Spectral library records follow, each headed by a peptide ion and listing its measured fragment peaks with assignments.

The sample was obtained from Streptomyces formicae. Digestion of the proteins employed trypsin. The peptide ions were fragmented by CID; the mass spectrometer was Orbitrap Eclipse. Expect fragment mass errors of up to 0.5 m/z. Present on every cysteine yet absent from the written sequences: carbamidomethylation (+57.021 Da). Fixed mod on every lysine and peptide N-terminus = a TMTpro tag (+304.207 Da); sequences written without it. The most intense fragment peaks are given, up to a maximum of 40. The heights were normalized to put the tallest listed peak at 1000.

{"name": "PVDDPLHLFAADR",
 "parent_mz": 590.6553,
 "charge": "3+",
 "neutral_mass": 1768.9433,
 "msms": {"369.20": 105, "415.18": [468, "y7^2"], "415.69": 162, "432.20": [109, "y4"], "443.14": 272, "443.58": 122, "451.30": 144, "452.22": 107, "456.17": 343, "481.46": 223, "481.86": 144, "483.64": 184, "516.74": 177, "517.24": 173, "520.28": [1000, "y9^2"], "520.81": 264, "534.26": 238, "539.09": 155, "539.79": [366, "b7^2"], "540.27": 143, "576.82": 118, "577.80": [443, "y10^2"], "578.35": 289, "579.22": [470, "y5"], "580.34": [154, "y5+i"], "581.81": 490, "616.34": [407, "b3"], "692.33": [342, "y6"], "707.41": 109, "725.44": 743, "731.35": [930, "b4"], "732.29": [172, "b4+i"], "798.37": 120, "798.86": [122, "b12^2"], "812.36": [208, "y7-17"], "829.42": [190, "y7"], "941.47": [271, "b6"], "942.52": 112, "1033.53": 148, "1067.41": 116}}
Match confidence: 0.99